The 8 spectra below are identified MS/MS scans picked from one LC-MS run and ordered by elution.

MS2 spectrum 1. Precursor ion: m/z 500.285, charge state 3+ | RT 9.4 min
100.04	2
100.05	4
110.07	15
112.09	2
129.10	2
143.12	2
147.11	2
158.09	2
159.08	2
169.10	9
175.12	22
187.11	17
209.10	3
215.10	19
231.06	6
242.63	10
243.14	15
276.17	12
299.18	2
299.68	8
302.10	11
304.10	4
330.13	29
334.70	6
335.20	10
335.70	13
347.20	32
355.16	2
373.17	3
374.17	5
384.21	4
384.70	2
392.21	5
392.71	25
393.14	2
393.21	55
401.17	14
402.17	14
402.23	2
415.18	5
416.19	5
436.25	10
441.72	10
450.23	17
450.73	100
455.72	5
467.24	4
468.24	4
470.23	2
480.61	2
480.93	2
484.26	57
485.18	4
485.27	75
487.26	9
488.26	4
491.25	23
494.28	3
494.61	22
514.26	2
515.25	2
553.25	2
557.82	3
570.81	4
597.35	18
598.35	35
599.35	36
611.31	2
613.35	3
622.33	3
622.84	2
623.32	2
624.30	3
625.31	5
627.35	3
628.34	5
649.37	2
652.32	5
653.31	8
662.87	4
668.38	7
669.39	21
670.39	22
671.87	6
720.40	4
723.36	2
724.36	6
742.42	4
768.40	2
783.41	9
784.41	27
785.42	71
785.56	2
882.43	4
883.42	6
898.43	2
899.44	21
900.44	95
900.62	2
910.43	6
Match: RVEKDRDLQIAR
Match confidence: probable
Modified residues: none | Bond coverage: 7 of 11
Peak assignments: 485.27 = y8-NH3++, 494.61 = parent-NH3+++, 175.12 = y1, 441.72 = b7-NH3++, 436.25 = y7++, 671.87 = y11++, 628.34 = b5, 570.81 = b9++, 662.87 = b11++, 882.43 = b7-NH3, 384.21 = b6-NH3++, 494.28 = parent-H2O+++, 627.35 = b10++, 622.33 = y10++, 557.82 = y9++, 158.09 = y1-NH3, 611.31 = b5-NH3, 112.09 = imm. R-NH3
Apparently also in the isolation window: VDDALHATR (2+), giving 215.10 = b2, 276.17 = y2, 330.13 = b3, 347.20 = y3, 401.17 = b4, 484.26 = y4, 597.35 = y5, 668.38 = y6, 898.43 = y8

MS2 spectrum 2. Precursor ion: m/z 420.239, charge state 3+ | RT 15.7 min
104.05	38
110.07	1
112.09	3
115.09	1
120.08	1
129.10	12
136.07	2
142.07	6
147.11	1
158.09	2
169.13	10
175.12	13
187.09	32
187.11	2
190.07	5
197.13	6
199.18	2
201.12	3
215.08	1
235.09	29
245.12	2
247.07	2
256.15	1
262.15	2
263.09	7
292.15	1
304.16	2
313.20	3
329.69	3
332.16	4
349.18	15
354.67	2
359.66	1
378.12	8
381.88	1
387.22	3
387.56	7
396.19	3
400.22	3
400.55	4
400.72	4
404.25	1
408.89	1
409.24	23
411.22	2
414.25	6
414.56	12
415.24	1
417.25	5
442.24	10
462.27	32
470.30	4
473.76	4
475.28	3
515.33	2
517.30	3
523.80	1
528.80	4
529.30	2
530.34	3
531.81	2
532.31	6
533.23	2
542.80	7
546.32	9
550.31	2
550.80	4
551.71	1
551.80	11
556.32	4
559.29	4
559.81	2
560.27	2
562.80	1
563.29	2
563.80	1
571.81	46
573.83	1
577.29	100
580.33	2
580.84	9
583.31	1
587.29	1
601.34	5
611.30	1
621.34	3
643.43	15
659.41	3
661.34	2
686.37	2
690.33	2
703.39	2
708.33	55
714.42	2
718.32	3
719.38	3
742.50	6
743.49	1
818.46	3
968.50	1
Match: VGREPFRLER
Match confidence: secure
Modified residues: none | Bond coverage: 8 of 9
Peak assignments: 571.81 = y9-NH3++, 409.24 = y6++, 175.12 = y1, 414.56 = parent-NH3+++, 129.10 = a2, 551.80 = y8++, 442.24 = b4, 542.80 = b9++, 414.25 = a4, 417.25 = y3, 556.32 = y4-NH3, 400.72 = y6-NH3++, 473.76 = y7++, 400.22 = y3-NH3, 112.09 = imm. R-NH3, 313.20 = b3, 703.39 = y5-NH3, 304.16 = y2, 158.09 = y1-NH3, 580.33 = y9++, 686.37 = b6, 120.08 = imm. F
Apparently also in the isolation window: MMDISSR (2+), giving 262.15 = y2, 263.09 = b2, 349.18 = y3, 378.12 = b3, 462.27 = y4, 577.29 = y5, 708.33 = y6

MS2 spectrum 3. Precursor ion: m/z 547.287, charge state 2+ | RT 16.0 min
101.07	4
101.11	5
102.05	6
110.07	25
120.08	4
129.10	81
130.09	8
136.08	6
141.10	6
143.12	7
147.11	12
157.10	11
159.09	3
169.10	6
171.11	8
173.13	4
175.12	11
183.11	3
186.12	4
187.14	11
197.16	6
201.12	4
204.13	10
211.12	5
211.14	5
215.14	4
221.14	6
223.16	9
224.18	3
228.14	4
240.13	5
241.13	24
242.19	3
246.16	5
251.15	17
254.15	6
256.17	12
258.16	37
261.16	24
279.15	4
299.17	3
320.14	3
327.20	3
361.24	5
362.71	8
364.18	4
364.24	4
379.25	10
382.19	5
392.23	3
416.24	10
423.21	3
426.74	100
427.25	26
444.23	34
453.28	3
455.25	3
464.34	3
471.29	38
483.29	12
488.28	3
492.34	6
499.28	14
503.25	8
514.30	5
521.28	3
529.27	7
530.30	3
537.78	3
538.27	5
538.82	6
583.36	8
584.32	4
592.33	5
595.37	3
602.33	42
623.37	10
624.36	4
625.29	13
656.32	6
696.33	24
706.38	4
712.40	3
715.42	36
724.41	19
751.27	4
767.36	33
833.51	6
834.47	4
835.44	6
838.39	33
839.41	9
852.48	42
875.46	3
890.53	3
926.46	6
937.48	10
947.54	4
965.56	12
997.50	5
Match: GVVAAASYEAR
Match confidence: secure
Modified residues: none | Bond coverage: 8 of 10
Peak assignments: 129.10 = a2, 767.36 = y7, 838.39 = y8, 696.33 = y6, 625.29 = y5, 256.17 = b3, 157.10 = b2, 175.12 = y1, 937.48 = y9, 136.08 = imm. Y, 102.05 = imm. E, 538.27 = y4, 246.16 = y2, 228.14 = y2-H2O, 327.20 = b4
Apparently also in the isolation window: KIHIMPIGGK (2+), giving 147.11 = y1, 204.13 = y2, 242.19 = b2, 261.16 = y3, 379.25 = b3, 471.29 = y5, 602.33 = y6, 623.37 = b5, 715.42 = y7, 833.51 = b7, 852.48 = y8, 890.53 = b8, 947.54 = b9, 965.56 = y9

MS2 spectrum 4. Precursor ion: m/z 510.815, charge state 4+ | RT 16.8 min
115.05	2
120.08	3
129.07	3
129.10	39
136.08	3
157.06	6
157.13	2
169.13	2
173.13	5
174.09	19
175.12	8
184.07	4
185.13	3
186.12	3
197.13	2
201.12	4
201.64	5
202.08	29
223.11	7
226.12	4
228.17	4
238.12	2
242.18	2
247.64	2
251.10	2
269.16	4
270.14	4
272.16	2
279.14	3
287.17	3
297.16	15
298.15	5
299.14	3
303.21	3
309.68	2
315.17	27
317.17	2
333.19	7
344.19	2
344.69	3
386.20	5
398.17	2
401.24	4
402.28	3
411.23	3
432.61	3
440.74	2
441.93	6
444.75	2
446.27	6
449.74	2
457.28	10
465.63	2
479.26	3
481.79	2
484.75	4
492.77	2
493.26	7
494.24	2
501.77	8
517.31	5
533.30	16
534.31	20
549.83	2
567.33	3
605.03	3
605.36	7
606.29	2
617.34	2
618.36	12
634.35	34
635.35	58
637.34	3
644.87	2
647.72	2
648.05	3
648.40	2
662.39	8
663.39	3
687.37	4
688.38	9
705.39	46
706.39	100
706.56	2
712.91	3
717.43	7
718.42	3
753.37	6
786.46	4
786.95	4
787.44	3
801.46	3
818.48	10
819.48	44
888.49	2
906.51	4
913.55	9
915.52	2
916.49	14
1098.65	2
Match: VKIKFTPQGKPVVTDVKR
Match confidence: probable
Modified residues: none | Bond coverage: 14 of 17
Peak assignments: 618.36 = y5, 457.28 = y8++, 913.55 = y8, 662.39 = y12++, 175.12 = y1, 717.43 = y6, 441.93 = y12+++, 201.64 = y3++, 517.31 = y4, 786.46 = y14++, 228.17 = b2, 402.28 = y3, 567.33 = y15+++, 120.08 = imm. F, 303.21 = y2, 605.03 = y16+++, 648.05 = y17+++ iso1, 712.91 = y13++, 309.68 = y5++, 647.72 = y17+++, 549.83 = y10++, 1098.65 = y10
Apparently also in the isolation window: NSLATSISAR (2+), giving 202.08 = b2, 315.17 = b3, 333.19 = y3, 386.20 = b4, 446.27 = y4, 533.30 = y5, 634.35 = y6, 705.39 = y7

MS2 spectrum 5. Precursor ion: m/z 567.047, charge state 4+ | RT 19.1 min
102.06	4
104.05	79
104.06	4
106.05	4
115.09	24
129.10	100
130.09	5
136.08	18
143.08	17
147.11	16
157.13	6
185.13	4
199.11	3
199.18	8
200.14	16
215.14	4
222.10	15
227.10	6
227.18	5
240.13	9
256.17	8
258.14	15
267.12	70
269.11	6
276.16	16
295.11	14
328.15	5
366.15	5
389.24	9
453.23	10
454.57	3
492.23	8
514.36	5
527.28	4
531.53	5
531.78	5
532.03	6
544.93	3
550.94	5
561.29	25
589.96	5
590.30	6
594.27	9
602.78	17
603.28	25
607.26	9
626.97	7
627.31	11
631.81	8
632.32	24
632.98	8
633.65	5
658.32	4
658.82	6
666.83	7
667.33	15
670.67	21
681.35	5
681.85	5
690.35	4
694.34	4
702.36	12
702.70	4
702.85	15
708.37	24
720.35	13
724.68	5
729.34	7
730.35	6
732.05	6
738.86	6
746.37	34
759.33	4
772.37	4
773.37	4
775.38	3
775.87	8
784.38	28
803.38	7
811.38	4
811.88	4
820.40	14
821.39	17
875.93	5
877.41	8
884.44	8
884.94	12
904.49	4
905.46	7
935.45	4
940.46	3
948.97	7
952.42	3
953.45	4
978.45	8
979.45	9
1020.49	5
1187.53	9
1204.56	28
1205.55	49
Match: AALLEKYDVNKDGKLDSEEK
Match confidence: secure
Modified residues: none | Bond coverage: 16 of 19
Peak assignments: 129.10 = y1-H2O, 708.37 = y18+++, 115.09 = a2, 670.67 = y17+++, 136.08 = imm. Y, 143.08 = b2, 147.11 = y1, 276.16 = y2, 258.14 = y2-H2O, 820.40 = y14++, 720.35 = y6, 884.94 = y15++ iso1, 453.23 = y8++, 607.26 = y5, 884.44 = y15++, 632.98 = y16+++, 256.17 = b3, 492.23 = y4, 631.81 = y11++, 905.46 = y8, 948.97 = y16++, 730.35 = y13-NH3++, 732.05 = y19+++, 738.86 = y13++, 590.30 = y15+++ iso1, 532.03 = y18++++ iso2, 1020.49 = y9, 681.85 = y12++ iso1, 531.53 = y18++++, 130.09 = y1-NH3, 589.96 = y15+++, 681.35 = y12++, 875.93 = y15-NH3++, 531.78 = y18++++ iso1, 904.49 = b8, 102.06 = imm. E, 811.88 = y14-NH3++, 811.38 = y14-H2O++, 454.57 = y12+++, 940.46 = y16-NH3++
Apparently also in the isolation window: MYAKPETMNAGDLEK (3+), giving 295.11 = b2, 366.15 = b3, 389.24 = y3, 561.29 = y5, 632.32 = y6, 746.37 = y7, 821.39 = b7, 877.41 = y8, 952.42 = b8, 978.45 = y9, 1204.56 = y11

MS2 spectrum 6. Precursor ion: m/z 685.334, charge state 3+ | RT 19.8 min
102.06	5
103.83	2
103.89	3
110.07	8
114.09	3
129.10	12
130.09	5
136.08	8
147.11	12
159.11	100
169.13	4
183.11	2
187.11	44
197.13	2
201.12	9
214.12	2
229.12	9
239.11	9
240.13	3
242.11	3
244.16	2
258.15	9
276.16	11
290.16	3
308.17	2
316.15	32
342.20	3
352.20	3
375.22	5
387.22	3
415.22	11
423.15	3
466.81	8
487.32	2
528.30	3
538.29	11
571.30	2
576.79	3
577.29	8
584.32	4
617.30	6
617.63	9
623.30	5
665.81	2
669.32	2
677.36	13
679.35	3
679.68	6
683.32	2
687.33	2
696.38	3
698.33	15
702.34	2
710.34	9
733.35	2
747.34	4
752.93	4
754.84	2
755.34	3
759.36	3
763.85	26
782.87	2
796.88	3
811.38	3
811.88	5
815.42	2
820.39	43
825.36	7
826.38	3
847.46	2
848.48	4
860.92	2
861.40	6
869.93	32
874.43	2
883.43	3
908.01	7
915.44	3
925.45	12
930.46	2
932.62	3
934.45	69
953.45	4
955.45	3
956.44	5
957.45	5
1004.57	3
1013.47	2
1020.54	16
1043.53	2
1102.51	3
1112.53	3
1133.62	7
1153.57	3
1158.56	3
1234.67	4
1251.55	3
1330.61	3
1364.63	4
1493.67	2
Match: SVEVLMGRNDKDGDYVEK
Match confidence: secure
Modified residues: none | Bond coverage: 12 of 17
Peak assignments: 159.11 = a2, 934.45 = y16++, 187.11 = b2, 820.39 = y14++, 869.93 = y15++, 316.15 = b3, 763.85 = y13++, 698.33 = y12++, 147.11 = y1, 129.10 = y1-H2O, 925.45 = y16-H2O++, 276.16 = y2, 538.29 = y4, 415.22 = b4, 201.12 = int. VE-CO, 258.15 = y2-H2O, 229.12 = int. VE, 710.34 = y6, 136.08 = imm. Y, 825.36 = y7, 375.22 = y3, 130.09 = y1-NH3, 811.88 = y14-NH3++, 102.06 = imm. E, 623.30 = y16+++, 953.45 = y8, 755.34 = y13-NH3++, 342.20 = int. EVL, 811.38 = y14-H2O++, 387.22 = a4, 528.30 = b5, 860.92 = y15-H2O++, 754.84 = y13-H2O++

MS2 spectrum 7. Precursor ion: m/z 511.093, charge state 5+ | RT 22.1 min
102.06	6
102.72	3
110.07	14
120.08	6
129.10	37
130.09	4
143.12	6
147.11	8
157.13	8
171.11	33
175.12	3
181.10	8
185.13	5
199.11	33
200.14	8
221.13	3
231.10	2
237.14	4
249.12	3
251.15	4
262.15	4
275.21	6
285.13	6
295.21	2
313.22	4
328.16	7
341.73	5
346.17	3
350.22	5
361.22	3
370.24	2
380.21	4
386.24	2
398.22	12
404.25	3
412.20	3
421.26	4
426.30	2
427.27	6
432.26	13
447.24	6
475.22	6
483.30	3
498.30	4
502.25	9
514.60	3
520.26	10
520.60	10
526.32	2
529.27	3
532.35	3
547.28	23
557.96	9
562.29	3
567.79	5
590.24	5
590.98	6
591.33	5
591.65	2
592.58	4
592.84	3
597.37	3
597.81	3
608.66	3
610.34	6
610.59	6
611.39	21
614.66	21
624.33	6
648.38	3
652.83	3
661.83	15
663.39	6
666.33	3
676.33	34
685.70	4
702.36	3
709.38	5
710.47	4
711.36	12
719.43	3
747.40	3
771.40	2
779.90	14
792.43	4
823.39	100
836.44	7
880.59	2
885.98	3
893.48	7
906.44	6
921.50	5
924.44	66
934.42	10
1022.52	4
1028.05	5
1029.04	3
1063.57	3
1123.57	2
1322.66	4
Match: LAKLAGGVAVIHVGAATETEMKEKK
Match confidence: secure
Modified residues: none | Bond coverage: 21 of 24
Peak assignments: 129.10 = y1-H2O, 611.39 = b7, 614.66 = y17+++, 661.83 = y12++, 110.07 = imm. H, 779.90 = y14++, 711.36 = y13++, 557.96 = y15+++, 157.13 = a2, 147.11 = y1, 836.44 = y15++, 893.48 = y7, 447.24 = y7++, 275.21 = y2, 663.39 = y5, 590.98 = y16+++, 102.06 = imm. E, 185.13 = b2, 921.50 = y17++, 1028.05 = y20++, 709.38 = y21+++, 350.22 = int. VIH, 792.43 = y6, 421.26 = int. AVIH, 710.47 = b8, 130.09 = y1-NH3, 1322.66 = y12, 1022.52 = y8, 685.70 = y20+++, 313.22 = b3, 597.81 = y10++, 404.25 = y3, 562.29 = y9++, 532.35 = y4, 652.83 = y12-H2O++, 885.98 = y16++, 702.36 = y13-H2O++, 1063.57 = y21++, 295.21 = b3-H2O, 1123.57 = y9, 386.24 = y3-H2O, 426.30 = b4, 370.24 = int. KLAG

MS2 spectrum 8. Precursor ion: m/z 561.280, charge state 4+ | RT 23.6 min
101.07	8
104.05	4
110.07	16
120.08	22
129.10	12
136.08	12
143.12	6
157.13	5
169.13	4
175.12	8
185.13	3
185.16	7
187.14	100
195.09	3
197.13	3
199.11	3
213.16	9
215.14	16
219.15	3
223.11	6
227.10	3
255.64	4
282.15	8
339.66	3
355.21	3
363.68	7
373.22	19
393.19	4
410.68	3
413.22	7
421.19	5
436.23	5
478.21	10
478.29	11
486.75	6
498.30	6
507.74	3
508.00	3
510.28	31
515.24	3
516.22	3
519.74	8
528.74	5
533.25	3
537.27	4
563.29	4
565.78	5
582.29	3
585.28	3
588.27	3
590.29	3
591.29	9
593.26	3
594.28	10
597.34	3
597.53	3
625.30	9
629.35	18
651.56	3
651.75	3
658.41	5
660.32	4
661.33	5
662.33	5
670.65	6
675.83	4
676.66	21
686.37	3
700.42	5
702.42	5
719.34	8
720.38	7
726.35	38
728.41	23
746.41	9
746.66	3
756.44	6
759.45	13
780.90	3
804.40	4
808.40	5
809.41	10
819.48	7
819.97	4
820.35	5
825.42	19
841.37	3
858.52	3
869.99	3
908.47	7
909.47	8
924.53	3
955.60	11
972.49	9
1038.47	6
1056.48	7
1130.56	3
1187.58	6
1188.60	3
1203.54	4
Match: TLPEGHGISYGGTFVTDHPTR
Match confidence: secure
Modified residues: none | Bond coverage: 15 of 20
Peak assignments: 187.14 = a2, 726.35 = y6, 510.28 = y4, 120.08 = imm. F, 676.66 = y19+++, 825.42 = y7, 373.22 = y3, 215.14 = b2, 110.07 = imm. H, 136.08 = imm. Y, 478.21 = int. PEGHG, 972.49 = y8, 591.29 = int. PEGHGI, 625.30 = y5, 175.12 = y1, 719.34 = y13++, 413.22 = y7++, 363.68 = y6++, 486.75 = y8++, 1187.58 = y11, 421.19 = int. PEGH, 565.78 = y10++, 675.83 = y12++, 255.64 = y4++, 804.40 = y15++, 537.27 = y9++, 508.00 = y19++++ iso1, 199.11 = int. PT, 507.74 = y19++++, 227.10 = int. PE, 582.29 = y16+++, 585.28 = b12++, 1130.56 = y10, 195.09 = int. GH, 197.13 = b2-H2O

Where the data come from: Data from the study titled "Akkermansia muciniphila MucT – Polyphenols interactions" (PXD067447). Taxon: Akkermansia muciniphila ATCC BAA-835. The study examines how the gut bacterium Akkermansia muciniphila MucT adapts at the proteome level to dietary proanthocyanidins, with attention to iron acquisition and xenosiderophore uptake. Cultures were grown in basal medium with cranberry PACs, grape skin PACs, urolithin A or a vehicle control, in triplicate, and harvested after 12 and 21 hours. Recorded for this sample: strain: MucT (ATCC BAA-835); material: cells; medium: basal medium; treatment: vehicle control; time: 21 h. Protease: trypsin. Mass spectrometer: Orbitrap Exploris 480. Fragmentation method: HCD.